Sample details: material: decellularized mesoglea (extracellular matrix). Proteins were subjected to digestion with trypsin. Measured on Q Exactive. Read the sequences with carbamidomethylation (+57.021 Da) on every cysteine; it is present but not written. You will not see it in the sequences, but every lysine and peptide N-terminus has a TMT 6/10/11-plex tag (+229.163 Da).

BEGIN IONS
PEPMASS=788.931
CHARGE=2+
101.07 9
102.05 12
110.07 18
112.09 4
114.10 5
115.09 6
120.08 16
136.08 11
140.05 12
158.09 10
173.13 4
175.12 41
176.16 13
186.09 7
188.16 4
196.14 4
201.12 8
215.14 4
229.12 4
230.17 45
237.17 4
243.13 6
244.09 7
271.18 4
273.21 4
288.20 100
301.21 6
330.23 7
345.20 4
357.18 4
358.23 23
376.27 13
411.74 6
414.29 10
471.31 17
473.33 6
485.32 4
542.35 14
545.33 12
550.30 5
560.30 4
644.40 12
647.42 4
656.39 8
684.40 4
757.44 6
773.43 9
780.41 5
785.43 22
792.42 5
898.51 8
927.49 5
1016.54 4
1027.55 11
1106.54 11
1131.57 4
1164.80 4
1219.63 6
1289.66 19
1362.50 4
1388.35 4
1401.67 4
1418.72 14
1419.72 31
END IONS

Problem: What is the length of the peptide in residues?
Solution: 11 amino acid residues.

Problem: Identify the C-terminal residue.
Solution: Arginine, written R.

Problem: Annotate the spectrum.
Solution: 175.12 is y1 +R; 288.20 is y2 +L; 550.30 is y4 +FD; 792.42 is y6 +IE; 1106.54 is y9 +ANE; 1219.63 is y10 +L; 358.23 is b1 +Q; 471.31 is b2 +L; 542.35 is b3 +A; 656.39 is b4 +N; 785.43 is b5 +E; 898.51 is b6 +I; 1027.55 is b7 +E; 1289.66 is b9 +FD; 158.09 is y1-NH3; 271.18 is y2-NH3; 330.23 is a1; 757.44 is a5; 780.41 is precursor-NH3 2+; 186.09 is internal AN; 201.12 is internal DL-CO; 215.14 is internal EI-CO; 229.12 is internal DL; 243.13 is internal EI; 244.09 is internal NE; 357.18 is internal NEI; 101.07 is immonium Q; 102.05 is immonium E; 112.09 is immonium R-NH3; 120.08 is immonium F; 230.17 is intact tag

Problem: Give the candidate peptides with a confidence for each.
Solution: QLANEIEFDLR (0.99)

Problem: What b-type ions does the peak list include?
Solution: b1, b2, b3, b4, b5, b6, b7 and b9.